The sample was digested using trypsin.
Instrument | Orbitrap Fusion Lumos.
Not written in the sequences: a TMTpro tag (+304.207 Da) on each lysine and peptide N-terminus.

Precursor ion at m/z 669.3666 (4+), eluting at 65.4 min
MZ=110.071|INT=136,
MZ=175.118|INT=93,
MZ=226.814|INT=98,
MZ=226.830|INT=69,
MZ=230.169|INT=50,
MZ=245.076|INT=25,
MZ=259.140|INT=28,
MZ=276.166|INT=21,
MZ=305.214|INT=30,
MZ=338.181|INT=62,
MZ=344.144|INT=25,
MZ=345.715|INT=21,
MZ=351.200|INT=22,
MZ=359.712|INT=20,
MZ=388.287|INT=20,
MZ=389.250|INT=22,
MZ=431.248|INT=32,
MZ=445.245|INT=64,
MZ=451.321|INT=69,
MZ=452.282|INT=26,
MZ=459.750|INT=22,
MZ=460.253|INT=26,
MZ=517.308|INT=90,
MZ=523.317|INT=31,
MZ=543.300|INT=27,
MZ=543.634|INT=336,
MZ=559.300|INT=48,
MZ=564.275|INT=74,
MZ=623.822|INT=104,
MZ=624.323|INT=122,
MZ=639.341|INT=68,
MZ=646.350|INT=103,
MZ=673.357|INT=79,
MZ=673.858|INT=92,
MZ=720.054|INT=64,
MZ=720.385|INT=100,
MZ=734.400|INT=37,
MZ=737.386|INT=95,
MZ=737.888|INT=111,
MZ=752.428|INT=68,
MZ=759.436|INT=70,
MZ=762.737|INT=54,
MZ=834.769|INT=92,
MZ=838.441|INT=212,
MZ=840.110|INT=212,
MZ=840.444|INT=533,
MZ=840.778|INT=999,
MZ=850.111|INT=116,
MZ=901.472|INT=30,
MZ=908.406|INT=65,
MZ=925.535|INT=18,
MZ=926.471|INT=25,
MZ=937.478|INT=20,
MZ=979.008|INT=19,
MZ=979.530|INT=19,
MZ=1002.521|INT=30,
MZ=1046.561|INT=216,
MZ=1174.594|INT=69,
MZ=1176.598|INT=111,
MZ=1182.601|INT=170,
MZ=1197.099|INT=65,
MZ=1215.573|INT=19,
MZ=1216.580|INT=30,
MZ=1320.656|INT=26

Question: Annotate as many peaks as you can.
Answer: 175.118 y1 +R, 276.166 y2 +T, 389.250 y3 +I, 517.308 y4 +Q, 646.350 y5 +E, 759.436 y6 +I, 1046.561 y8 +WT, 359.712 b3++ +QRE, 459.750 b5++ +AE, 543.634 b8+++ +YKD, 639.341 b10+++ +WT, 720.054 b12+++ +IE, 762.737 b13+++ +Q, 259.140 y2-NH3, 351.200 b3-NH3++, 901.472 b5-NH3, 840.444 internal EYKD, 305.214 cleaved tag, 720.385 b12+++ isotope

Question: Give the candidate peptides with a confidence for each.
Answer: {"QREAEYKDWTIEQITR": "confident"}